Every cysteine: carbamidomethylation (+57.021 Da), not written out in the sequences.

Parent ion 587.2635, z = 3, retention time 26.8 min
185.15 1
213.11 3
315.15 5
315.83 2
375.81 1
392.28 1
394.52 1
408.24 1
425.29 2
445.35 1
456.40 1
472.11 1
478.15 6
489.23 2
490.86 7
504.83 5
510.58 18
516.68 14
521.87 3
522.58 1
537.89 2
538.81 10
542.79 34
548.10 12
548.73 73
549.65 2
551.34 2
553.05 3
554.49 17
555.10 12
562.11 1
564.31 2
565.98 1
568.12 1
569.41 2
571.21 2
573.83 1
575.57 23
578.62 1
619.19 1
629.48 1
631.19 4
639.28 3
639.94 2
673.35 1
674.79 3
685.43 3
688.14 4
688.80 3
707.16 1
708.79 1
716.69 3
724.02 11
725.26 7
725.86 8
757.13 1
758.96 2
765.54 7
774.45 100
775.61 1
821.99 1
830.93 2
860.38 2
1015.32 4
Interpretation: VLTANS(+79.97)NPSS(+79.97)PSAAKR
Reliability: low, 45%
Could also be: VLTANS(+79.97)NPS(+79.97)SPSAAKR - very low, 30%; VLTANSNPS(+79.97)S(+79.97)PSAAKR - very low, 20%
Source protein: MRG/MORF4L-binding protein (Mrgbp, Q9DAT2); Position in protein: 186-201; Taxon: Mus musculus
Assigned peaks (first sequence): 213.11 -> b2 | 315.15 -> y6²⁺ | 490.86 -> y9²⁺ | 510.58 -> y14-H2O³⁺ | 516.68 -> y14³⁺ | 538.81 -> y10-H2O²⁺ | 548.10 -> y10²⁺ | 554.49 -> y15³⁺ | 555.10 -> parent-H3PO4³⁺ | 631.19 -> y11²⁺ | 639.28 -> y12-H3PO4²⁺ | 674.79 -> y13-H3PO4²⁺ | 688.14 -> y12²⁺ | 724.02 -> y13²⁺ | 774.45 -> y14²⁺ | 830.93 -> y15²⁺

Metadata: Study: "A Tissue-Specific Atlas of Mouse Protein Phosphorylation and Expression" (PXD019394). Source species: Mus musculus. Sample conditions: run type: fraction series; material: testis; extract: phosphopeptides, SCX-IMAC enrichment; fraction: 6. Peptides were generated by digestion with trypsin. The measurements used LTQ Orbitrap as the mass spectrometer and CID for fragmentation. Low-resolution MS/MS; allow 0.5 m/z on fragment masses.